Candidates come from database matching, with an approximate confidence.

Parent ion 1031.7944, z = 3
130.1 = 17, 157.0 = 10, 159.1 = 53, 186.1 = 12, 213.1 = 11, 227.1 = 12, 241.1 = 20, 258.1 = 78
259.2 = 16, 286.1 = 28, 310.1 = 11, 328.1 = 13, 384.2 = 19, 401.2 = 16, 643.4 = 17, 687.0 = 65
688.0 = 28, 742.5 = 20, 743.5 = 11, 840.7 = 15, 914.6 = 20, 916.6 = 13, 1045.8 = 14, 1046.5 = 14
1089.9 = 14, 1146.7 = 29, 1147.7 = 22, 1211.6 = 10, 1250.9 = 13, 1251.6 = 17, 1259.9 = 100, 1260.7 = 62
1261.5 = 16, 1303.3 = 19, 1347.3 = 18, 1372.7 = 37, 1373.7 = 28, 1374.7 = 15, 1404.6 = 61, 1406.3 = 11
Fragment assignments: none
Call: unassigned
Measured neutral mass: 3092.361 Da

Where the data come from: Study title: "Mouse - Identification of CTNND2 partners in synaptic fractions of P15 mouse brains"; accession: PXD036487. The sample analysed here came from Mus musculus. Brain subcellular fractionation gave CHAPS-solubilised synaptic membranes; co-IP used anti-CTNND2 or IgG cross-linked to protein G magnetic beads; on-bead trypsin/LysC digestion; C18 StageTip desalting; LC-MS/MS on an Orbitrap Fusion. Conditions of this sample: strain: Swiss; material: brain synaptic membrane fraction; time: postnatal day 15. Peptides were produced with trypsin as the protease. Spectra from Orbitrap Fusion, fragmentation method HCD. Fragments were measured at unit resolution, so match them within 0.5 m/z.